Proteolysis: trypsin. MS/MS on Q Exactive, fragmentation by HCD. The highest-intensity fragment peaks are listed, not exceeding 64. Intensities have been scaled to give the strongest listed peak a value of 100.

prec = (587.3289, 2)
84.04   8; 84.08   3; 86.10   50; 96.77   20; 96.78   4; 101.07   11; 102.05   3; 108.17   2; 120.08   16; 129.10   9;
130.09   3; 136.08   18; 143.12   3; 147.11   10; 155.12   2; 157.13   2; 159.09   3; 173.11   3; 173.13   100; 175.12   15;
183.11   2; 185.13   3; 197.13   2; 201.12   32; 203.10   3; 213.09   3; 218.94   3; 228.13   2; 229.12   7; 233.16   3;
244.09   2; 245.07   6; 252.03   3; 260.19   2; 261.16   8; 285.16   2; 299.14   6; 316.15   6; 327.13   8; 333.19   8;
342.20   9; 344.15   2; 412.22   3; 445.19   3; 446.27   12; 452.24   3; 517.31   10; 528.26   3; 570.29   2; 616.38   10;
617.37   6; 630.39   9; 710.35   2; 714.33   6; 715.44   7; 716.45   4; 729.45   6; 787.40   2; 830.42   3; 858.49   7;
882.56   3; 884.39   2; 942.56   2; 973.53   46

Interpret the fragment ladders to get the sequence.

The neutral mass calculated from the precursor m/z 587.3289 and charge 2+ is 1172.643 Da.

y series, C-terminal residue first, counted from water plus a proton (19.018):
y1 147.11: +128.09 = K
y2 260.19: +113.08 = L/I
y3 446.27: +186.08 = W
y4 517.31: +71.04 = A
y5 630.39: +113.08 = L/I
y6 729.45: +99.06 = V
y7 858.49: +129.04 = E
y8 973.53: +115.04 = D
Last y ion to whole peptide (MH+): 200.12 = maybe L/I + S, or T + V; order not shown

b series from the N-terminal end, starting value H+ (1.007):
b2 201.12: +200.11 = maybe L/I + S, or T + V; order not shown
b3 316.15: +115.03 = D
b4 445.19: +129.04 = E

Result: (200.11 Da)DEVLAWLK, incomplete where a mass is shown. Read L as L or I.

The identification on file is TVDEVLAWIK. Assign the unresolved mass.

TV weighs 200.116, for the gap of 200.11.
The peptide's calculated mass is 1172.644 Da.

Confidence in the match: firm
Peak labels:
84.04 imm(E-H2O)
84.08 imm(K-NH3)
86.10 imm(L/I)
102.05 imm(E)
129.10 y1-H2O
130.09 y1-NH3
147.11 y1
157.13 int(LA-CO)
159.09 imm(W)
173.13 a2
183.11 b2-H2O
185.13 int(LA)
201.12 b2
229.12 int(EV)
245.07 int(DE)
260.19 y2
316.15 b3
342.20 int(EVL)
344.15 int(VDE)
445.19 b4
446.27 y3
517.31 y4
630.39 y5
729.45 y6
858.49 y7
973.53 y8